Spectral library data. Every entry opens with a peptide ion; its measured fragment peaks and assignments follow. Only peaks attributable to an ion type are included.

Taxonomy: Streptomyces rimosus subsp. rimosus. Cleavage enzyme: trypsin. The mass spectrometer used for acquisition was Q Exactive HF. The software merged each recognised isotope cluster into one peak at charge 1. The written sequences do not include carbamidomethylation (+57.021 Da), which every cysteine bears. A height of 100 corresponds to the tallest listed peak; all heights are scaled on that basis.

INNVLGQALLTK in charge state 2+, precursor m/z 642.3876
	129.103  22 "y1-H2O"
	147.113  14 "y1"
	211.108  12 "b2-NH3"
	228.135  71 "b2"
	248.162  20 "y2"
	257.125  13 "internal GQA"
	325.152  12 "b3-NH3"
	328.163  23 "internal NNV"
	342.178  66 "b3"
	361.245  26 "y3"
	370.210  20 "internal LGQA"
	413.252  14 "a4"
	441.247  19 "b4"
	474.329  13 "y4"
	545.367  15 "y5"
	730.447  80 "y7"
	843.533  100 "y8"
	942.598  14 "y9"
	1056.644  24 "y10"
Reliability: confident, 99%

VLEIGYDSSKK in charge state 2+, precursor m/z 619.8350
	86.097  58 "Imm-L/I"
	102.056  5 "Imm-E"
	129.103  20 "y1-H2O"
	130.087  4 "y1-NH3"
	136.076  8 "Imm-Y"
	147.113  8 "y1"
	185.165  100 "a2"
	213.160  72 "b2"
	215.139  19 "internal LE-CO"
	216.134  5 "internal SK"
	243.134  17 "internal LE"
	275.208  5 "y2"
	314.208  20 "a3"
	336.120  3 "internal GYD"
	342.203  33 "b3"
	362.241  5 "y3"
	392.694  3 "y7++"
	449.277  14 "y4"
	513.759  3 "y9++"
	564.299  12 "y5"
	727.362  11 "y6"
	766.374  4 "y7-H2O"
	784.383  79 "y7"
	897.467  50 "y8"
	1008.500  32 "y9-H2O"
	1026.509  62 "y9"
	1139.596  18 "y10"
Reliability: confident, 99%